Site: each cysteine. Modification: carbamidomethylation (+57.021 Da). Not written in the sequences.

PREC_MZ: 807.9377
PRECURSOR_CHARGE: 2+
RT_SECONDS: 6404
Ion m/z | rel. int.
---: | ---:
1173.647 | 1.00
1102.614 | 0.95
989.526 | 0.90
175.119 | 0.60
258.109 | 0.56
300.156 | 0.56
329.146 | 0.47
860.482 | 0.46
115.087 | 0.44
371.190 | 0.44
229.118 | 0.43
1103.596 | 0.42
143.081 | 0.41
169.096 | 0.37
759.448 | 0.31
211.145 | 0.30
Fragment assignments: 175.119 = y(1) +R, 860.482 = y(8), 989.526 = y(9) +E, 1102.614 = y(10) +L, 1173.647 = y(11) +A, 143.081 = b(2) +AA, 371.190 = b(4) +LD, 115.087 = a(2), 229.118 = internal LD, 258.109 = internal DAA, 300.156 = internal ALD
Possible sequences:
* AALDAALETTLAEGLR, probability 99%
Chemical formula: C69H119N19O25
Monoisotopic mass: 1613.8625 Da
Precursor error: -1.0 ppm
Bond coverage: 7 of 15
Source protein: Probable enoyl-CoA hydratase echA8 (NS220_10990, A0A147EWR1)
Stretches of unproven order: L3-D4, T9-L15

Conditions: Sample origin: Microbacterium sp. LEw-1055. Experimental condition: strain: Viu22. The protease used was trypsin. Instrument | Q Exactive HF.